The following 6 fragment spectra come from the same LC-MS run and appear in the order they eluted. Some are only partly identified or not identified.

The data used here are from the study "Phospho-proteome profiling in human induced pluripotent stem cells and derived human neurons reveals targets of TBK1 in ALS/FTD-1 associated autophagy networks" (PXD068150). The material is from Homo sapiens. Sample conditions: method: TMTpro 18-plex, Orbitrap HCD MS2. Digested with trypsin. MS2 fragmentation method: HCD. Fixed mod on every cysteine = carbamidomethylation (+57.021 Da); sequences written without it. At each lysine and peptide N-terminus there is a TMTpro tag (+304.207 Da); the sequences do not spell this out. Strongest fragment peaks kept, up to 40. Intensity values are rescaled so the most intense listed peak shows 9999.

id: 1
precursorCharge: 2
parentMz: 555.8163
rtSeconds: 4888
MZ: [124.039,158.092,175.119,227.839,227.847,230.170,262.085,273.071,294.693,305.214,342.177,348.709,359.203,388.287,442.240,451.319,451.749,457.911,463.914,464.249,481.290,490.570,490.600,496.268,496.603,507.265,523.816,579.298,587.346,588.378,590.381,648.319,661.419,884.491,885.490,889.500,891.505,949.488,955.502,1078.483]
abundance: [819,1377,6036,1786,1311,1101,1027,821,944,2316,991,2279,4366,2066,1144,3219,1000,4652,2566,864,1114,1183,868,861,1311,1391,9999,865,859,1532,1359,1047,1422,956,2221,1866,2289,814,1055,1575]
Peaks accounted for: {"175.119": "y1", "590.381": "b3", "661.419": "b4", "158.092": "y1-NH3", "523.816": "precursor-CH4SO^2+", "305.214": "cleaved tag"}
ID: TLAAM[Oxidation]QR (tentative)

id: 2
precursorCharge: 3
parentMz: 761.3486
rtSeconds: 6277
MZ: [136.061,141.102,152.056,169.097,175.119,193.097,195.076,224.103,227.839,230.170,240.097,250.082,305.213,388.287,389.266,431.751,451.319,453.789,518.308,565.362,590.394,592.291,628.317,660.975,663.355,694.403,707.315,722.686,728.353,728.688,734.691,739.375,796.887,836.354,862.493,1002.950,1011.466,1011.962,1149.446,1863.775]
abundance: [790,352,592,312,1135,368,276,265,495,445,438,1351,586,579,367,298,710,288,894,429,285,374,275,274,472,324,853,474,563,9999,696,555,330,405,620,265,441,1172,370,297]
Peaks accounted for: none
ID: none found

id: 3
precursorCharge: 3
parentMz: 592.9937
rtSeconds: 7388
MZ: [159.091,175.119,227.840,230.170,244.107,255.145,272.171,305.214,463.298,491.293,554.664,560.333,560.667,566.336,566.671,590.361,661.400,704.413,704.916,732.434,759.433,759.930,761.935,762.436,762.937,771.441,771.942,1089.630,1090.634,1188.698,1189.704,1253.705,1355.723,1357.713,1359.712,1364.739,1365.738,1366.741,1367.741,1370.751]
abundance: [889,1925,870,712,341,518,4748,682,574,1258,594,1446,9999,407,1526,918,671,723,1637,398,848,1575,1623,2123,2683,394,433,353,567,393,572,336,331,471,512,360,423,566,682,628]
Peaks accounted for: {"175.119": "y1", "272.171": "y2", "491.293": "b1", "590.361": "b2", "661.400": "b3", "732.434": "b4", "255.145": "y2-NH3", "1089.630": "y8-H3PO4", "1188.698": "y9-H3PO4", "704.413": "b8-H3PO4^2+", "463.298": "a1", "560.333": "precursor-H3PO4^3+", "159.091": "W immonium", "305.214": "cleaved tag", "1189.704": "y9-H3PO4 M+1"}
ID: WVAASSKS[Phospho]PR (good)
Chemical formula: C64[13C]14H128N17[15N]4O23P | Calculated mass: 1775.9581 Da | Error: +0.7 ppm | Intensity explained: 34% | Order not shown by the fragments: S5-S8

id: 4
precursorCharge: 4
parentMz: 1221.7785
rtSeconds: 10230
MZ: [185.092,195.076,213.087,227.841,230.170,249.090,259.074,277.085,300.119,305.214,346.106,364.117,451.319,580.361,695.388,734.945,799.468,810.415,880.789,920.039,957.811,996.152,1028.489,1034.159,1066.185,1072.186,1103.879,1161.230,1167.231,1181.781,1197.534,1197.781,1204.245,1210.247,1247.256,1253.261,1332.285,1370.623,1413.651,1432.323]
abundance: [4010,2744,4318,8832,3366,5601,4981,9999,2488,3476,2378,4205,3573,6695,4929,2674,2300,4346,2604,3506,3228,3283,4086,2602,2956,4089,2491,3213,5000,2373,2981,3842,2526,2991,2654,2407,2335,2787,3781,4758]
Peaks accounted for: none
ID: unassigned

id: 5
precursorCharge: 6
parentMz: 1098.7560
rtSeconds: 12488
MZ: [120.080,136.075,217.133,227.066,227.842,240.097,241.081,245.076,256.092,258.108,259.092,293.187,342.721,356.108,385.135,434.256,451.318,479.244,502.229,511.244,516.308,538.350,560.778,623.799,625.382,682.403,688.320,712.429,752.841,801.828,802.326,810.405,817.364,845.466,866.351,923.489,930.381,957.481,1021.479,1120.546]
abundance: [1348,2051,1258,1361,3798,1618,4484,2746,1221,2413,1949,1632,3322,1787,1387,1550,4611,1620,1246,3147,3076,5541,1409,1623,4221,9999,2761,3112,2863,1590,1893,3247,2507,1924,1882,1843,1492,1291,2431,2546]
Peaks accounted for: none
ID: unassigned

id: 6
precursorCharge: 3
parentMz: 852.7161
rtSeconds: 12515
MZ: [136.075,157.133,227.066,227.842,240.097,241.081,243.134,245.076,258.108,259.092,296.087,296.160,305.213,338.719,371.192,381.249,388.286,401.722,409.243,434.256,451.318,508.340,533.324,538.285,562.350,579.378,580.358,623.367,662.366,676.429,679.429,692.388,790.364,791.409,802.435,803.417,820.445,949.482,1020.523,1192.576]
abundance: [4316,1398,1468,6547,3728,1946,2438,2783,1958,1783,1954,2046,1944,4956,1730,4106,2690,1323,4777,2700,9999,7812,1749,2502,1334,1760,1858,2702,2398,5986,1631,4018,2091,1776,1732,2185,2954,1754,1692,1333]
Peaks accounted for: none
ID: no peptide assigned